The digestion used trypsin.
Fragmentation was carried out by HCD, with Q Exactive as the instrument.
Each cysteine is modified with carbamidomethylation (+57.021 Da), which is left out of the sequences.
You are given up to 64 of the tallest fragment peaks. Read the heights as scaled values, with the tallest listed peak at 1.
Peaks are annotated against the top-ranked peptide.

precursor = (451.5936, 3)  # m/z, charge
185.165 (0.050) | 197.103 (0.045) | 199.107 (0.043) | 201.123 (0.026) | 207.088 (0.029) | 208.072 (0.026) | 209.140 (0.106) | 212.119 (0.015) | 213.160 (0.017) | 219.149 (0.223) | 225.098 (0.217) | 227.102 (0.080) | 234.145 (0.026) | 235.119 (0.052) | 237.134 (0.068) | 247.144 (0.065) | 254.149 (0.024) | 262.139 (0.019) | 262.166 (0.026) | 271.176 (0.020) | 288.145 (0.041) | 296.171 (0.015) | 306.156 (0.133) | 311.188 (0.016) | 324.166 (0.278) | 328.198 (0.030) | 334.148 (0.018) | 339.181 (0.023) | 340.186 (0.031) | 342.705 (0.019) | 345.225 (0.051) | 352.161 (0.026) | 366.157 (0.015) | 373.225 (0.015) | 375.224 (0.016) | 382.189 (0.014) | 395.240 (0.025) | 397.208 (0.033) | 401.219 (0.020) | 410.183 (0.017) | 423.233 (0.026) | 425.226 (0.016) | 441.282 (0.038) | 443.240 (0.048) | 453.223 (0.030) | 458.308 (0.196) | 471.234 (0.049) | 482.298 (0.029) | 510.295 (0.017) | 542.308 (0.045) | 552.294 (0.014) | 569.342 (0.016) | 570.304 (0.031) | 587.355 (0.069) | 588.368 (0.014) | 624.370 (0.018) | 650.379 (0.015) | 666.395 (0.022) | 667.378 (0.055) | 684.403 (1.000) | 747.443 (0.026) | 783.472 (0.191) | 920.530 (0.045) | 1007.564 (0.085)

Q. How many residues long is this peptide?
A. 12 residues.

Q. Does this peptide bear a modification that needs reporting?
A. No, nothing to report.

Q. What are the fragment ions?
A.
684.403	y6
324.166	int. VSH
219.149	a2
225.098	int. SH
458.308	y4
783.472	y7
306.156	int. VSH-H2O
209.140	int. HV-CO
1007.564	y9
227.102	int. PE
587.355	y5
237.134	int. HV
247.144	b2
667.378	y6-NH3
345.225	y3
471.234	int. FVSH
197.103	int. SH-CO
542.308	a5
920.530	y8
199.107	int. PE-CO
441.282	y4-NH3
397.208	int. PELG
340.186	int. PEL
570.304	b5
207.088	int. SH-H2O
423.233	int. VSHV
666.395	y6-H2O
271.176	y2-NH3
342.705	y6++
510.295	int. PELGL
569.342	y5-H2O
552.294	b5-H2O

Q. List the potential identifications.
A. VFVSHVPELGLR
Conf.: high

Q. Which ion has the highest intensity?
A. The peak at m/z 684.403 comes from y6, that is, the last 6 residues (PELGLR), charge 1+.

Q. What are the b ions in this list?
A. b2 and b5.

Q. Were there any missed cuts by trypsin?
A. None present.

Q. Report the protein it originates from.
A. ABC transporter protein (LMXM_03_0160, E9AJQ1), residues 20 to 31.